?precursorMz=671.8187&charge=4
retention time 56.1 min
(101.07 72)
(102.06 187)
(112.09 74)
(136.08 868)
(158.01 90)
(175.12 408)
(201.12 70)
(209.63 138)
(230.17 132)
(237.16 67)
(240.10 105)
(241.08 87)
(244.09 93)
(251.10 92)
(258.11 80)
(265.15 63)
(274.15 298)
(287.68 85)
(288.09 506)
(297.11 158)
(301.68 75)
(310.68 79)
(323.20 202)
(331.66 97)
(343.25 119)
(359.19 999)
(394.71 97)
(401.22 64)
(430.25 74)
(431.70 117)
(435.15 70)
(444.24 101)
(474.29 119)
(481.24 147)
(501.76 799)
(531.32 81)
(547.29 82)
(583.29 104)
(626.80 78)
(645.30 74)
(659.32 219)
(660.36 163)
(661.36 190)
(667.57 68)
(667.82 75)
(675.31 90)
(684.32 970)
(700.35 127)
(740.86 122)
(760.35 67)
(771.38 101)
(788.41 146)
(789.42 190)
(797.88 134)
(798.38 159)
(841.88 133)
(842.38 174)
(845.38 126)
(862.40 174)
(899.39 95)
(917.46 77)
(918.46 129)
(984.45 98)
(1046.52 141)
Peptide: [TMT6plex]-SREDAVDYSDINEVAEDESRR
Confidence in the match: almost certain, 99%
Other possibilities: none
Mass error: -2.5 ppm
Explained intensity: 74%
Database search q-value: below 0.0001
From protein: Transcription initiation factor TFIID subunit 1 (Taf1, Q80UV9)
Residues: 103-123
Neutral mass: 2683.246 Da
Order not shown by the fragments: S1-R2, A15-E16, S19-R20
Ion assignments:
102.06,Imm-E
112.09,Imm-R-NH3
136.08,Imm-Y
175.12,y1
209.63,y3(2+)
230.17,cleaved tag
237.16,b2(2+)
244.09,NE internal
251.10,YS internal
265.15,y4-H2O(2+)
274.15,y4(2+)
301.68,b3(2+)
331.66,y5(2+)
359.19,b4(2+)
394.71,b5(2+)
401.22,y3-NH3
431.70,y7(2+)
444.24,b6(2+)
481.24,y8(2+)
501.76,b7(2+)
547.29,y4
583.29,b8(2+)
626.80,b9(2+)
645.30,y5-NH3
659.32,y11(2+)
667.57,precursor-NH3(4+)
667.82,precursor-NH3(4+) M+1
675.31,b10-H2O(2+)
684.32,b10(2+)
700.35,b4-NH3
740.86,b11(2+)
760.35,y13(2+)
771.38,b5-NH3
788.41,b5
797.88,b12(2+)
798.38,b12(2+) M+1
841.88,y14(2+)
842.38,y14(2+) M+1
845.38,y7-NH3
862.40,y7
899.39,y15(2+)
984.45,y17(2+)

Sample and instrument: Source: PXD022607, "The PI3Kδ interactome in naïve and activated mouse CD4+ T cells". Source species: Mus musculus. Affinity purification of biotin-tagged PI3K p110δ from primary mouse CD4+ T cells, compared with control purifications from BirA-only mice, identifies the p110δ interactome. Purifications from unstimulated and TCR-stimulated cells were compared, and the interactome of naïve CD4+ T cells was compared with that of IL-2-expanded T cell blasts. Three independent experiments were TMT10plex-labelled and pooled. Sample details: material: CD4+ T cell blasts; extract: streptavidin affinity purification; mixed: p110δ-AviTag vs control pull-down, unstimulated vs TCR-stimulated. Proteins were digested with trypsin. Note that the data were acquired on Q Exactive Plus with HCD fragmentation.